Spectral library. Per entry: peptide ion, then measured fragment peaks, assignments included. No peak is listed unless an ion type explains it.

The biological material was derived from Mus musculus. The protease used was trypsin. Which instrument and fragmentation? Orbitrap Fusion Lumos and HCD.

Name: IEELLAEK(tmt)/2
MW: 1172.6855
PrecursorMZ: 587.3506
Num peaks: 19
199.181 65 int. LL-CO
215.139 40 a2
227.175 64 int. LL
230.170 219 tag ion
231.097 88 int. EE-CO
243.134 121 b2
259.093 776 int. EE
314.172 42 int. LAE
344.182 238 a3
354.165 19 b3-H2O
356.218 44 int. ELL
359.250 22 y1-NH3
372.177 771 b3
376.276 999 y1
485.261 170 b4
505.319 19 y2
671.430 156 y4-H2O
689.440 751 y4
802.524 210 y5
Confidence: 95%

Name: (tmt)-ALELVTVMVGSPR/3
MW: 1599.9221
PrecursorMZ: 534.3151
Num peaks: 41
157.097 15 int. VG
158.092 24 y1-NH3
173.128 113 int. VT-CO
175.119 58 y1
183.112 68 int. VT-H2O
201.123 78 int. VT
203.121 110 int. VM-CO
230.170 175 tag ion
231.116 37 int. VM
255.145 240 y2-NH3
272.171 73 y2
273.212 23 a1
301.207 72 b1
332.165 13 int. TVM
342.177 17 y3-NH3
359.204 52 y3
386.296 17 a2
398.215 60 y4-H2O
399.199 23 y4-NH3
414.291 124 b2
416.225 430 y4
497.282 13 y5-H2O
498.266 20 y5-NH3
515.293 464 y5
515.339 66 a3
543.334 938 b3
628.324 28 y6-H2O
628.423 89 a4
638.408 22 b4-H2O
646.334 630 y6
656.418 999 b4
727.492 24 a5
745.402 192 y7
755.486 320 b5
838.523 549 b6-H2O
846.449 243 y8
856.533 252 b6
937.591 86 b7-H2O
945.518 17 y9
955.600 34 b7
1086.646 14 b8
Confidence: 99%

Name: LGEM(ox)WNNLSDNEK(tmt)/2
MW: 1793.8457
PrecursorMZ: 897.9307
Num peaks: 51
159.092 84 W immonium
171.113 72 b2
187.071 34 int. GE
229.093 25 int. NN
230.170 257 tag ion
259.075 46 int. EM(ox)-H2O
272.160 20 a3
277.085 101 int. EM(ox)
282.145 14 b3-H2O
300.155 191 b3
301.129 42 int. WN
306.127 63 int. M(ox)W-CO
316.096 74 int. GEM(ox)-H2O
334.107 167 int. GEM(ox)
334.122 48 int. M(ox)W
376.276 338 y1
383.192 29 b4-CH4SO
415.172 22 int. WNN
447.191 99 b4
448.165 35 int. M(ox)WN
487.308 38 y2-H2O
505.318 148 y2
569.272 38 b5-CH4SO
601.350 14 y3-H2O
602.334 35 y3-NH3
605.275 51 a5
619.361 486 y3
633.270 20 b5
683.314 42 b6-CH4SO
716.377 17 y4-H2O
717.362 31 y4-NH3
730.286 17 b6-NH3
734.388 301 y4
747.312 31 b6
797.357 23 b7-CH4SO
803.409 87 y5-H2O
804.393 47 y5-NH3
821.419 999 y5
844.329 30 b7-NH3
910.441 15 b8-CH4SO
916.492 57 y6-H2O
917.479 26 y6-NH3
934.503 363 y6
1030.535 33 y7-H2O
1031.519 114 y7-NH3
1048.546 325 y7
1144.577 26 y8-H2O
1145.563 141 y8-NH3
1162.588 298 y8
1331.640 63 y9-NH3
1348.668 129 y9
Confidence: 99%